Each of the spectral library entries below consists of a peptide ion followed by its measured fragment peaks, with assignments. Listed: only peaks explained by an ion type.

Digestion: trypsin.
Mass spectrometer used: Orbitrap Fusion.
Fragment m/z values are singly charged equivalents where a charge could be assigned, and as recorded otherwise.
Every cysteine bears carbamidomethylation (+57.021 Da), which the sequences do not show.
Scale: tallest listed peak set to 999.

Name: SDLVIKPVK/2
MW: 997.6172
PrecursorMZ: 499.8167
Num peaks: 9
129.102 999 y1-H2O
130.087 272 y1-NH3
147.113 698 y1
203.066 422 b2
229.155 696 y2-NH3
316.150 515 b3
343.234 919 y3
584.414 453 y5
683.478 607 y6
Confidence in the match: secure

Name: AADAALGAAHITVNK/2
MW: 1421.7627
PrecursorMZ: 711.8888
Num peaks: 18
115.087 193 a2
129.102 196 y1-H2O
143.081 360 b2
147.113 192 y1
256.166 72 int AAL
258.108 999 b3
261.156 311 y2
301.150 131 a4
329.146 664 b4
372.188 158 a5
400.183 500 b5
461.270 272 y4
512.302 105 y10++
574.349 134 y5
782.448 91 y7
910.507 873 y9
1023.592 440 y10
1094.621 167 y11
Confidence in the match: secure